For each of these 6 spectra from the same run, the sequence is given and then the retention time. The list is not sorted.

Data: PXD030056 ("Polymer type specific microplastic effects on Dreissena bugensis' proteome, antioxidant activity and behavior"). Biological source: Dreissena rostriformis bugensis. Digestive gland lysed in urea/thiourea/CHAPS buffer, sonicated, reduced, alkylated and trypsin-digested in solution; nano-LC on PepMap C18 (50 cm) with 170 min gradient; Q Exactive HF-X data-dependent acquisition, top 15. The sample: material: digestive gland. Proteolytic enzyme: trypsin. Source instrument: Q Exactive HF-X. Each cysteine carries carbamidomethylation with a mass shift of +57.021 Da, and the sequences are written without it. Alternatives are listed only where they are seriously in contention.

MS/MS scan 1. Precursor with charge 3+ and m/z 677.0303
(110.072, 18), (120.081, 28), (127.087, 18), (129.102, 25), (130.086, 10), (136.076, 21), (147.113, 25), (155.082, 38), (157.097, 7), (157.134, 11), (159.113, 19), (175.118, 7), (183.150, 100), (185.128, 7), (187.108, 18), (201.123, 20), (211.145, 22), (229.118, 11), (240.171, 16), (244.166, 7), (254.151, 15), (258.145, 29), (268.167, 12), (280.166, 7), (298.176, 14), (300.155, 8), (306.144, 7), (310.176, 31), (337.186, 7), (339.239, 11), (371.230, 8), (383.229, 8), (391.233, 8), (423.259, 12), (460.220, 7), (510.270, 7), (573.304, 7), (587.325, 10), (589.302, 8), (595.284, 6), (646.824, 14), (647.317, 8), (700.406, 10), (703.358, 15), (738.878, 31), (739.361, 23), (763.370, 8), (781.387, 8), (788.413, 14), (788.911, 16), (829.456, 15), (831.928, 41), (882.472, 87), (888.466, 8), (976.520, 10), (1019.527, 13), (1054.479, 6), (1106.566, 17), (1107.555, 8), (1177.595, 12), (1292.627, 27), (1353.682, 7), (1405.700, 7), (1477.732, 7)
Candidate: VGPISVAIDASHPSFQLYK
Conf.: 0.99
Peak assignments:
ion	m/z
internal PI-28	183.15
y7	882.47
y15^2	831.93
internal GP	155.08
y2	310.18
y13^2	738.88
internal SVA	258.15
imm. F	120.08
y11	1292.63
y1	147.11
a2	129.10
internal PI	211.15
imm. Y	136.08
internal IS	201.12
internal SV-28	159.11
internal SV	187.11
imm. H	110.07
internal GP-28	127.09
y9	1106.57
y14^2 isotope	788.91
y12^2	703.36
b3	254.15
y14^2	788.41
internal PIS	298.18
y11^2	646.82
y8	1019.53
y10	1177.60
internal GPI	268.17
y3	423.26
internal ID	229.12
internal AI-28	157.13
y1-17	130.09
internal AID	300.16
y16^2	888.47
y10^2	589.30
internal ISVA	371.23
internal PSFQL	573.30
y12	1405.70
internal PSFQ	460.22
internal AI	185.13
internal PIS-18	280.17
y8^2	510.27
b2	157.10
Elution time: 112.9 minutes

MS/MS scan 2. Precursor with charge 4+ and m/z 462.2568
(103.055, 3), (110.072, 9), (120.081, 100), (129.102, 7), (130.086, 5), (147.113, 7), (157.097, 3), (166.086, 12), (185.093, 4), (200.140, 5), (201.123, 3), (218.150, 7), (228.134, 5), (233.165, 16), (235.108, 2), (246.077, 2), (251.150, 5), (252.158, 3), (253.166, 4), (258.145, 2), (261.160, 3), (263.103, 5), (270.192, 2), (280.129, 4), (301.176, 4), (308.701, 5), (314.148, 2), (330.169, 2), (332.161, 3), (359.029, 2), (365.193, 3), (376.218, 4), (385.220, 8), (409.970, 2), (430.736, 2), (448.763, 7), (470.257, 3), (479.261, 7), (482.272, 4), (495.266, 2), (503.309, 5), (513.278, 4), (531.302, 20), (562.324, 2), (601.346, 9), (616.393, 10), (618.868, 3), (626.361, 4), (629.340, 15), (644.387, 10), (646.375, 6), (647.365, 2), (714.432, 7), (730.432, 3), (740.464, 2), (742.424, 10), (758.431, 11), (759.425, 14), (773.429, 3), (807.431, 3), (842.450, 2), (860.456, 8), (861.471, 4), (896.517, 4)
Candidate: IRDPFLFPSFIHTQK
Conf.: 0.99
Peak assignments:
ion	m/z
imm. F	120.08
internal FL-28	233.17
b5	629.34
b6	742.42
a5	601.35
imm. H	110.07
y7	860.46
b3	385.22
y1	147.11
y1-18	129.10
y8^2	479.26
a6	714.43
internal IH	251.15
y1-17	130.09
y5	626.36
internal PS	185.09
y3	376.22
y4	513.28
b4	482.27
b2-17	253.17
y6	773.43
internal PS-28	157.10
internal FPS	332.16
internal FL	261.16
y8-18^2	470.26
y7-18	842.45
internal FPS-18	314.15
y2-17	258.15
b2	270.19
y4-18	495.27
y7^2	430.74
internal SF	235.11
Elution time: 105.8 minutes

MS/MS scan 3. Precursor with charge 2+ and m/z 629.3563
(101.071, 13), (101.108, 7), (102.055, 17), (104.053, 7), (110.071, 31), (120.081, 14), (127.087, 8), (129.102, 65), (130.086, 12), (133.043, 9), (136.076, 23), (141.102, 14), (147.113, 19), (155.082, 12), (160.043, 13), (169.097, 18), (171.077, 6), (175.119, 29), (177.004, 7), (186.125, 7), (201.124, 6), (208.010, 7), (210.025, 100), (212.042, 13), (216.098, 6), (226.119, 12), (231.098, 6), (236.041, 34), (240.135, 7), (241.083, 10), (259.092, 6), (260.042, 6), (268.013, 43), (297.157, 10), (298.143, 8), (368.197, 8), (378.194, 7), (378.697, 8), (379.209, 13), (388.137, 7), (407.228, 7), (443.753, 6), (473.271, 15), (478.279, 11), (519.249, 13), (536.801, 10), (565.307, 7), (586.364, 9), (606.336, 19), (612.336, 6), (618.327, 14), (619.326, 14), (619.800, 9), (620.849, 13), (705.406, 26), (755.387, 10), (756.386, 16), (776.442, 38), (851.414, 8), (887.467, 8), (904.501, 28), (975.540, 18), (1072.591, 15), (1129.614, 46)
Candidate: KGPAQAVQVFGR
Conf.: 0.99
Peak assignments:
ion	m/z
y11	1129.61
y7	776.44
y1	175.12
y8	904.50
y6	705.41
y5	606.34
y9	975.54
b2-17	169.10
y10	1072.59
imm. F	120.08
imm. Q	101.07
parent-17^2	620.85
y3	379.21
internal GPA	226.12
y4	478.28
internal PAQ	297.16
y10^2	536.80
y8-17	887.47
b2	186.13
a1	101.11
y11^2	565.31
Elution time: 56.0 minutes

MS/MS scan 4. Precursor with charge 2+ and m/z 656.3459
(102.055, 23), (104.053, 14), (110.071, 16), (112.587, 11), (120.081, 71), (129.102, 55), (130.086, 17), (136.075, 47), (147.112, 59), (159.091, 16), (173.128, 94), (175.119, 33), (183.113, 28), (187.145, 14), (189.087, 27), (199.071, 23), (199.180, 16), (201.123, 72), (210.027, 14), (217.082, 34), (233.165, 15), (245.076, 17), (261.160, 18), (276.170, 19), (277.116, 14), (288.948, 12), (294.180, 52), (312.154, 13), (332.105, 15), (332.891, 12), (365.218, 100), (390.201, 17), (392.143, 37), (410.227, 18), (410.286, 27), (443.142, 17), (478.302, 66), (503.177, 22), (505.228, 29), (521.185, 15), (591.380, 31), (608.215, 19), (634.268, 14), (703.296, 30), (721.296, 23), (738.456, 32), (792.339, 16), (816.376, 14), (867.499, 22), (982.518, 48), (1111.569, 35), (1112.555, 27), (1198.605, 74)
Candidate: ISEDEFLIAFK
Conf.: 0.99
Peak assignments:
ion	m/z
y3	365.22
a2	173.13
y10	1198.61
b2	201.12
imm. F	120.08
y4	478.30
y1	147.11
y1-18	129.10
y2	294.18
y8	982.52
internal DEF	392.14
y9	1111.57
internal SE	217.08
y6	738.46
y5	591.38
b6-18	703.30
internal DEFL	505.23
b2-18	183.11
internal SE-28	189.09
internal SE-18	199.07
b6	721.30
imm. E	102.06
y7	867.50
y2-18	276.17
internal FL	261.16
y1-17	130.09
internal EFL	390.20
internal ED	245.08
internal FL-28	233.17
internal EDEF	521.19
b7-18	816.38
internal EF	277.12
b3-18	312.15
Elution time: 128.9 minutes

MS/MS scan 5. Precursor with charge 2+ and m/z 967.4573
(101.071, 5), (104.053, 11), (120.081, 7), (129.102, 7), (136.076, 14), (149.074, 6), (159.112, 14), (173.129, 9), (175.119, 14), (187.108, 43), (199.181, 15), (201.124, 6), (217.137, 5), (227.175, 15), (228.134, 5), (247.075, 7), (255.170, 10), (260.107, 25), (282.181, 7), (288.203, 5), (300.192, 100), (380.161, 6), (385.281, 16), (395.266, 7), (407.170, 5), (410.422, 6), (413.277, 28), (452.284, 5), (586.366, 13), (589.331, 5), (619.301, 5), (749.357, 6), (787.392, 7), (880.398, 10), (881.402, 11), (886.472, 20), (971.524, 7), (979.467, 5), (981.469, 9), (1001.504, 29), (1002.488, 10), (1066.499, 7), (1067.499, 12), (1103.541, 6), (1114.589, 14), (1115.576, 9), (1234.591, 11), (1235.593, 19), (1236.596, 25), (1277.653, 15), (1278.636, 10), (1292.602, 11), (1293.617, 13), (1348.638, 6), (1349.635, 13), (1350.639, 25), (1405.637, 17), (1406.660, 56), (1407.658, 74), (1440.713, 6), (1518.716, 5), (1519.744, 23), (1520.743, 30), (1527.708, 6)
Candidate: MQFSYYLN(+0.98)GQDIGQLR
Conf.: 0.99
Peak assignments:
ion	m/z
y9	1001.50
b2	260.11
y8	886.47
y11	1277.65
y10	1114.59
imm. Y	136.08
y1	175.12
y5	586.37
imm. M	104.05
imm. F	120.08
y12	1440.71
b3	407.17
y2	288.20
imm. Q	101.07
Elution time: 125.6 minutes

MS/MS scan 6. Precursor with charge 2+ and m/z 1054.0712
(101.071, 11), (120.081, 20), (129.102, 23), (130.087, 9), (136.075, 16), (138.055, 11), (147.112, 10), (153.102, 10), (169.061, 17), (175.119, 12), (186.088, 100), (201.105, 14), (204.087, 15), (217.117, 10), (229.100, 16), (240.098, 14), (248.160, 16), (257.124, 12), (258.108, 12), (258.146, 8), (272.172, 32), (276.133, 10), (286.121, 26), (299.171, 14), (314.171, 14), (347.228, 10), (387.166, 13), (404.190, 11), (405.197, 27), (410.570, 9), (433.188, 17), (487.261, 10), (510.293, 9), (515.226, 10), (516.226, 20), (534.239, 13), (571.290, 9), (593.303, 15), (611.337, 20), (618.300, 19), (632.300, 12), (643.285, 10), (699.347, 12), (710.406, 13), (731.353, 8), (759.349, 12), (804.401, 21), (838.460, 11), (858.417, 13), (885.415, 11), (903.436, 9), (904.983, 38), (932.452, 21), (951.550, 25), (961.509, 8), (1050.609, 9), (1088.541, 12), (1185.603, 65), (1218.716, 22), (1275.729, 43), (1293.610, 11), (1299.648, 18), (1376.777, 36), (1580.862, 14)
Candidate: GQIPMGFTGPAVLQVTYVTK
Conf.: 0.99
Peak assignments:
ion	m/z
b2	186.09
y12	1275.73
y17^2	904.98
y13	1376.78
internal PMG	286.12
y8	951.55
y1-18	129.10
y11	1218.72
y5	611.34
imm. F	120.08
internal PMGF	433.19
b2-17	169.06
internal PM	229.10
y2	248.16
imm. Y	136.08
b3	299.17
internal PM-28	201.11
y15	1580.86
internal PMGFT	534.24
y6	710.41
y7	838.46
imm. Q	101.07
y3	347.23
y1	147.11
y1-17	130.09
y9	1050.61
y4	510.29
b7	731.35
Elution time: 135.9 minutes